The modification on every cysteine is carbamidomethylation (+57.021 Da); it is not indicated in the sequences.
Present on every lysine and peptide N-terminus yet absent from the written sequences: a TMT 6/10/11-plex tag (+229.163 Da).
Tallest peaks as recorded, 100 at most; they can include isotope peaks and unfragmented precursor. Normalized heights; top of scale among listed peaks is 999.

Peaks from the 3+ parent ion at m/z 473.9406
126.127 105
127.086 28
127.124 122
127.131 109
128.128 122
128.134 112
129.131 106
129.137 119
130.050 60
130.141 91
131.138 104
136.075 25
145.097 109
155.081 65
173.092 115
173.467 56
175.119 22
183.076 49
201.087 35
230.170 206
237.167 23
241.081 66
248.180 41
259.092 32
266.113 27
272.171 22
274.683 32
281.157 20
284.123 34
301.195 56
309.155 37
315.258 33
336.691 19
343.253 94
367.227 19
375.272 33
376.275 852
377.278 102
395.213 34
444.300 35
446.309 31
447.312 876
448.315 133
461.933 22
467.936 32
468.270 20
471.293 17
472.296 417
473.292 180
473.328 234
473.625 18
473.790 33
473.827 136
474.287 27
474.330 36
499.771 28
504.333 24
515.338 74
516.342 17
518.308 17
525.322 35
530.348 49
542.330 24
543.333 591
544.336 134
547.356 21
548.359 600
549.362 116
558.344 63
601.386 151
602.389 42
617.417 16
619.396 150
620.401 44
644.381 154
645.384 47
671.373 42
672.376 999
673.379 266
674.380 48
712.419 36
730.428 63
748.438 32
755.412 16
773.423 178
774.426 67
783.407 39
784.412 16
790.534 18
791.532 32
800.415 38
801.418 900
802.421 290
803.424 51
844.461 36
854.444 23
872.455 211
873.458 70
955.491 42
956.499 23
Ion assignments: y1 +K = 376.28; y2 +A = 447.31; y3 +T = 548.36; y3²⁺ = 274.68; y4 +A = 619.40; y5 +E = 748.44; b1 +L = 343.25; b2 +E = 472.30; b3 +A = 543.33; b4 +E = 672.38; b5 +E = 801.42; b6 +A = 872.46; y3-H2O = 530.35; y4-H2O = 601.39; y4-H2O²⁺ = 301.20; y5-H2O = 730.43; b3-H2O = 525.32; b5-H2O = 783.41; b6-H2O = 854.44; b7-H2O = 955.49; a1 = 315.26; a2 = 444.30; a3 = 515.34; a4 = 644.38; a5 = 773.42; a6 = 844.46; precursor-H2O³⁺ = 467.94; AT-CO internal = 145.10; AT-H2O internal = 155.08; AT internal = 173.09; EA-H2O internal = 183.08; EA internal = 201.09; EE-H2O internal = 241.08; EE internal = 259.09; tag ion = 230.17; reporter = 126.13; reporter = 127.12; reporter = 127.13; reporter = 128.13; reporter = 128.13; reporter = 129.13; reporter = 129.14; reporter = 130.14; reporter = 131.14; y1 iso1 = 377.28; y2 iso1 = 448.32; precursor-H2O³⁺ iso1 = 468.27; a3 iso1 = 516.34; b3 iso1 = 544.34; y3 iso1 = 549.36; y4-H2O iso1 = 602.39; y4 iso1 = 620.40; a4 iso1 = 645.38; b4 iso1 = 673.38; b4 iso2 = 674.38; a5 iso1 = 774.43; b5-H2O iso1 = 784.41; b5 iso1 = 802.42; b5 iso2 = 803.42; b6 iso1 = 873.46; b7-H2O iso1 = 956.50
Possible peptides: {"LEAEEATAK": "99%"}
Modifications: only the fixed ones
Chemical formula: C56[13C]8H108N12[15N]2O21
Theoretical neutral mass: 1418.8023 Da
Share of listed intensity explained: 86%
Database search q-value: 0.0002
Protein match: Putative tropomyosin protein (CTHT_0027890, G0S7E8)
Taxon: Chaetomium thermophilum
Order not shown by the fragments: none

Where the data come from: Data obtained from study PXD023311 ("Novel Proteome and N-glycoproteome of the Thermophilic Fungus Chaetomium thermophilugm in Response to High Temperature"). The sample originates from Thermochaetoides thermophila. Recorded for this sample: strain: CGMCC 3.17990; material: mycelium; medium: CCM medium; time: 3 days growth; temperature: 30, 50 and 55 °C mixed in one TMT set; fraction: 3. The protease here was trypsin. Instrument: Q Exactive Plus (fragmentation by HCD).